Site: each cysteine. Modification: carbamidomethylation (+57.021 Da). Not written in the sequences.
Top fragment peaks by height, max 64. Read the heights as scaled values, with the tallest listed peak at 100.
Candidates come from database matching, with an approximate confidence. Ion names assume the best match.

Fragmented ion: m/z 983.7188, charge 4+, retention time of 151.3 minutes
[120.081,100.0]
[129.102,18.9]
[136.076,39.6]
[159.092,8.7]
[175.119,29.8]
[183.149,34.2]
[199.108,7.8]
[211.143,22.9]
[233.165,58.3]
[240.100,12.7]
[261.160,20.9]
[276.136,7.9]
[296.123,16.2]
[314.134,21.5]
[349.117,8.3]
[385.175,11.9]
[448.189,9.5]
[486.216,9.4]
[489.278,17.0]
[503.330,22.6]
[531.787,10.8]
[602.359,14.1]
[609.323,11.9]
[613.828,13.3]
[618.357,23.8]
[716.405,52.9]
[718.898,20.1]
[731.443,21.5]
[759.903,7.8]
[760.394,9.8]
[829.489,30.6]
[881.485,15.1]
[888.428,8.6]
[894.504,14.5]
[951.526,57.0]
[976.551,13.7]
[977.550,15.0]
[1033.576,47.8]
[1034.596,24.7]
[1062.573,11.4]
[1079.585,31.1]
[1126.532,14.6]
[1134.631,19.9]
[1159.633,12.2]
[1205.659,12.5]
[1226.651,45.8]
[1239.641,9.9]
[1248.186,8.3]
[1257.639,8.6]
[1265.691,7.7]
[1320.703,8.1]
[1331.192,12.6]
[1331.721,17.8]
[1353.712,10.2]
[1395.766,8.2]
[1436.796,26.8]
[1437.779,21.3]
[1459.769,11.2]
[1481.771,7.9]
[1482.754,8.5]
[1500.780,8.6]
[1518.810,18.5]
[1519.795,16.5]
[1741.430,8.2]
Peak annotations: immonium F at 120.081 | y6+ at 716.405 | y9+ at 1033.576 | immonium Y at 136.076 | y7+ at 829.489 | y1+ at 175.119 | b3+ at 314.134 | y10+ at 1134.631 | y14+ at 1518.810 | y4+ at 489.278 | b3-H2O+ at 296.123 | y8+ M+1 at 977.550 | y5+ at 602.359 | y8+ at 976.551 | y11+ at 1205.659 | b6-H2O+ at 609.323 | internal-PTDA at 385.175 | internal-VSM[Oxidation]N at 448.189 | internal-NEEL at 486.216 | y14-H2O+ at 1500.780 | internal-SM[Oxidation]N at 349.117 | y12+ at 1320.703 | y14++ at 759.903
Plausible peptides:
1. ESPLSLYNEELVSM[Oxidation]NVQGDYEPTDATGFININSLR 0.90
Theoretical neutral mass: 3930.8469 Da | Precursor error: -0.2 ppm | Intensity explained: 42% | Protein match: Argininosuccinate synthase (ASS1, P00966)

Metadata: Sample organism: Homo sapiens. Sample details: material: urine; method: Orbitrap Exploris 480, FAIMS 3 compensation voltages, 180 min gradient. The digestion used trypsin. The spectra were recorded with HCD fragmentation.